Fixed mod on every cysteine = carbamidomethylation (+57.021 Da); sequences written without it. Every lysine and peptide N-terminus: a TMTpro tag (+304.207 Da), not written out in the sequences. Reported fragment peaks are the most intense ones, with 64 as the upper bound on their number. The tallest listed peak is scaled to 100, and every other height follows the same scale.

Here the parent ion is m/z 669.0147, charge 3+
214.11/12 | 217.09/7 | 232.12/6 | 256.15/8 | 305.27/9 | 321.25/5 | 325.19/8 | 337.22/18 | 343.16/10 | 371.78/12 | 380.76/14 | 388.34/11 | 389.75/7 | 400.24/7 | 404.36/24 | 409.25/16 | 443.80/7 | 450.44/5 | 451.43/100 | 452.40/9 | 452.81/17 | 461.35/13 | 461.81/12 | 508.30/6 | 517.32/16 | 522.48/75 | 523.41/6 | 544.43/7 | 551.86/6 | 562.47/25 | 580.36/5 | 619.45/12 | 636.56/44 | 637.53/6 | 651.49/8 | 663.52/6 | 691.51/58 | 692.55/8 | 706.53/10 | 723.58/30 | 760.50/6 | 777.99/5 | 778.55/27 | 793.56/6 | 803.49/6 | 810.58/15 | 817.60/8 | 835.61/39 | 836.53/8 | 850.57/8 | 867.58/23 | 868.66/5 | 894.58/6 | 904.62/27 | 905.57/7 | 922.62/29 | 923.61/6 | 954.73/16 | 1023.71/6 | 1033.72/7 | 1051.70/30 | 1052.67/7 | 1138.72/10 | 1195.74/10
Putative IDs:
  VGTESGSESGSSNAK, 0.99
Modifications: only the fixed ones
Calculated mass: 2004.0257 Da
Protein match: Small ribosomal subunit protein bS1m (MRPS28, Q9Y2Q9)
Residues: 29-43
Fragment ions: 451.43 is y1 +K, 522.48 is y2 +A, 636.56 is y3 +N, 723.58 is y4 +S, 810.58 is y5 +S, 867.58 is y6 +G, 954.73 is y7 +S, 404.36 is b1 +V, 461.35 is b2 +G, 562.47 is b3 +T, 691.51 is b4 +E, 778.55 is b5 +S, 835.61 is b6 +G, 922.62 is b7 +S, 461.81 is b7^2, 1051.70 is b8 +E, 1138.72 is b9 +S, 1195.74 is b10 +G, 777.99 is b14^2, 619.45 is y3-NH3, 706.53 is y4-NH3, 793.56 is y5-NH3, 850.57 is y6-NH3, 544.43 is b3-H2O, 760.50 is b5-H2O, 817.60 is b6-H2O, 904.62 is b7-H2O, 452.81 is b7-H2O^2, 1033.72 is b8-H2O, 517.32 is b8-H2O^2, 452.40 is y1 iso1, 523.41 is y2 iso1, 637.53 is y3 iso1, 692.55 is b4 iso1, 836.53 is b6 iso1, 868.66 is y6 iso1, 905.57 is b7-H2O iso1, 923.61 is b7 iso1, 1052.67 is b8 iso1

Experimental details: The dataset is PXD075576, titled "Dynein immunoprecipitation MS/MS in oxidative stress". The sample was sourced from Homo sapiens. Peptides were generated by digestion with trypsin. Measured on Orbitrap Eclipse (HCD). Fragment m/z values are accurate only to about 0.5.